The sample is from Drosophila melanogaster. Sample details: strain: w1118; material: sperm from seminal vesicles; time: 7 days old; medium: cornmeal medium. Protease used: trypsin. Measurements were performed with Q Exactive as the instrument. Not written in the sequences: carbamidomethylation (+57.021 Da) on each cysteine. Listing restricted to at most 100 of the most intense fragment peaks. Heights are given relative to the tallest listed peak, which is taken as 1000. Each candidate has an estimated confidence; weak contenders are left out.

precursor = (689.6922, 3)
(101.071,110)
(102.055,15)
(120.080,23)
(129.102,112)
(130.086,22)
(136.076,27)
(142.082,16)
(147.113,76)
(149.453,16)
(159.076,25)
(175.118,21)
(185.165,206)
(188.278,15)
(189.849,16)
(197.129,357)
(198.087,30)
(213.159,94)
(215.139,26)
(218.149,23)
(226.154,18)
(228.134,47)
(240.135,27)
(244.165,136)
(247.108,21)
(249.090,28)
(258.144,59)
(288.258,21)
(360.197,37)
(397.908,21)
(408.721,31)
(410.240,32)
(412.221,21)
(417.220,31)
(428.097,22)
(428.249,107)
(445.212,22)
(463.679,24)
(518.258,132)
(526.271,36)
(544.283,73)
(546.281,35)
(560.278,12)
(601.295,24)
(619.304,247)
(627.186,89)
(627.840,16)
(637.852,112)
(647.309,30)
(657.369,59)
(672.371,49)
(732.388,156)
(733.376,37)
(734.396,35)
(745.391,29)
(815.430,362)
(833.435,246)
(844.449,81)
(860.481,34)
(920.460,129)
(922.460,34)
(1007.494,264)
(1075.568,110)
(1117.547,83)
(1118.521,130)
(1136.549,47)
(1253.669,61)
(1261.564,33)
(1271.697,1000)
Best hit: LVM[+15.9949]TTIGTVQSSTLTNEQK, 99%
Formula: C86H151N23O33S; Theoretical neutral mass: 2066.0565 Da; Precursor mass error: -0.9 ppm; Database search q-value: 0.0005; Source protein: Dynein-1, subspecies f (Dhc98D, Q9VAV5); Species: Drosophila melanogaster; Neutral mass: 2066.055 Da; Residues the ladder does not order: L1-V2, T4-G7, V9-Q10, T13-L14, N16-Q18
Peaks accounted for: 147.113 = y1, 518.258 = y4, 619.304 = y5, 417.220 = y7^2+, 920.460 = y8, 1007.494 = y9, 213.159 = b2, 360.197 = b3, 732.388 = b7, 833.435 = b8, 129.102 = y1-H2O, 130.086 = y1-NH3, 258.144 = y2-NH3, 601.295 = y5-H2O, 1117.547 = y10-H2O, 1118.521 = y10-NH3, 544.283 = b5-H2O, 657.369 = b6-H2O, 815.430 = b8-H2O, 185.165 = a2, 159.076 = internal GT, 197.129 = internal TI-H2O, 215.139 = internal TI, 228.134 = internal VQ, 247.108 = internal VM[+15.9949], 249.090 = internal M[+15.9949]T, 101.071 = imm. Q, 102.055 = imm. E